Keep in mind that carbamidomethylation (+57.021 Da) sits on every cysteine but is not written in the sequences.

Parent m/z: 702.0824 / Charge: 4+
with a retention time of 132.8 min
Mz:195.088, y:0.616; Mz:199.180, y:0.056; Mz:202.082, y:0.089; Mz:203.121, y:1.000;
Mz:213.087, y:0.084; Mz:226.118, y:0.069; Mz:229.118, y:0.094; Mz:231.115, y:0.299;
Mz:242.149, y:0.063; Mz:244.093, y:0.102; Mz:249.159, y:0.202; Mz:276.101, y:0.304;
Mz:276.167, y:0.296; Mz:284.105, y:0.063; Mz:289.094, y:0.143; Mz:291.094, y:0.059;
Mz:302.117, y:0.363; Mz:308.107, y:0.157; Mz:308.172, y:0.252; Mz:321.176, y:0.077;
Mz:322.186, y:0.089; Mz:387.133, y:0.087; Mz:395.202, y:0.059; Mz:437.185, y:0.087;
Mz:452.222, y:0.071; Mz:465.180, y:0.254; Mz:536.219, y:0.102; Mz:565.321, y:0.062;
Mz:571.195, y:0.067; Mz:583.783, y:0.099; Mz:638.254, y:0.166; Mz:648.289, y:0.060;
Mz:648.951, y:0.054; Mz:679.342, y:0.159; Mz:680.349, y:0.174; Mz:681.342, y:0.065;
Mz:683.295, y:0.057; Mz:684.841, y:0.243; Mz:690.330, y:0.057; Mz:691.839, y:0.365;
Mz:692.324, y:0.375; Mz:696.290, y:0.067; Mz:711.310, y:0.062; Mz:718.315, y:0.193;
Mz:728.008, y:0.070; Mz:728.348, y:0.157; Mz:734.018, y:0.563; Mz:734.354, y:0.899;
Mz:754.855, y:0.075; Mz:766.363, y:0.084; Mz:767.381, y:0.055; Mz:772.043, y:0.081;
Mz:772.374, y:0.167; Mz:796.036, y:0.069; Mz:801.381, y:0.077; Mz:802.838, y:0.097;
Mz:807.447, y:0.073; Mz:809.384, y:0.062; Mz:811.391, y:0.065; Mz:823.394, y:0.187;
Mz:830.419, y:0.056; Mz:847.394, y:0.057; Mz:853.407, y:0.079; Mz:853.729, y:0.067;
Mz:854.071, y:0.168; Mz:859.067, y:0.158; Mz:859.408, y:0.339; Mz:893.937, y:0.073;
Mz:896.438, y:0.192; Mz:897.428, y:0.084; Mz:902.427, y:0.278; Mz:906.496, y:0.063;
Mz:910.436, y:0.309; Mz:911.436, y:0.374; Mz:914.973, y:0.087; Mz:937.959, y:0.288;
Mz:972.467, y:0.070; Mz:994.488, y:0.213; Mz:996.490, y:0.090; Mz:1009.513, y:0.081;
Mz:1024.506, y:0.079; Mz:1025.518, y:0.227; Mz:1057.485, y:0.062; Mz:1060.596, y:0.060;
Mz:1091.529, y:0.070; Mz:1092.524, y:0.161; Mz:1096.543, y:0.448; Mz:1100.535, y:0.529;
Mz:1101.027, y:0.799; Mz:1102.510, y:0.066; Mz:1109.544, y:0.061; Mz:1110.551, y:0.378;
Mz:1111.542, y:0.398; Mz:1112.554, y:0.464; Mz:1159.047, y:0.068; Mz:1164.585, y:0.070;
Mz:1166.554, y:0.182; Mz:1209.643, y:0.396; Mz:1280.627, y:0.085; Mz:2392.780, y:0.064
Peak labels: [(321.176, "y3"), (452.222, "y4"), (679.342, "y6"), (807.447, "y7"), (906.496, "y8"), (1164.585, "y10"), (754.855, "y14++"), (823.394, "y15++"), (902.427, "y17++"), (937.959, "y18++"), (994.488, "y19++"), (1100.535, "y21++"), (734.018, "y21+++"), (772.043, "y22+++"), (859.067, "y25+++"), (231.115, "b2"), (1091.529, "y21-H2O++"), (203.121, "a2"), (242.149, "int(LAG)"), (734.354, "y21+++ isotope"), (772.374, "y22+++ isotope"), (859.408, "y25+++ isotope"), (1101.027, "y21++ isotope")]
Peptide: VMSSSNPDLAGTHSAADEEVKNIMSSK
Estimated probability: 99%
Other possibilities: none
PTMs: none
Precursor error: +1.7 ppm
Matched intensity: 36%
Cleavages seen: 14 of 26
From protein: Dedicator of cytokinesis protein 8 (DOCK8, Q8NF50)
Position in protein: 900-926
Measured neutral mass: 2804.300 Da

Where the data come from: Origin (species): Homo sapiens. Recorded for this sample: material: peripheral blood mononuclear cell nuclear extract; treatment: none (nuclear proteome); extract: nuclear extract, FASP digest; method: label-free, SAX fractionation; fraction: SAX pH 6. Proteolysis: trypsin. The peptide ions were fragmented by HCD.